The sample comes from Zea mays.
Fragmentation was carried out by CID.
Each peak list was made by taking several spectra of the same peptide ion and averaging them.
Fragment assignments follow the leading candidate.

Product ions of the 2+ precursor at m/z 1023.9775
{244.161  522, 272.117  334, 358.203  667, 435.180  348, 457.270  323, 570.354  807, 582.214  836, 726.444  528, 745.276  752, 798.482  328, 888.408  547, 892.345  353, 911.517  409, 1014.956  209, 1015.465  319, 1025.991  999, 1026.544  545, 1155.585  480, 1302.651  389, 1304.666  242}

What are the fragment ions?
582.214 is b5; 570.354 is y5; 745.276 is b6; 358.203 is y3; 888.408 is y15++; 1026.544 is y10; 726.444 is y7; 244.161 is y2; 1155.585 is y11; 911.517 is y9; 1302.651 is y12; 892.345 is b7; 435.180 is b4; 272.117 is b3; 457.270 is y4; 1015.465 is parent-H2O++ isotope; 1014.956 is parent-H2O++

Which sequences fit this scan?
DGVYM[+15.9949]YFEDNAGVIVNPK, probability 99%

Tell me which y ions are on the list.
y2, y3, y4, y5, y7, y9, y10, y11, y12 and y15.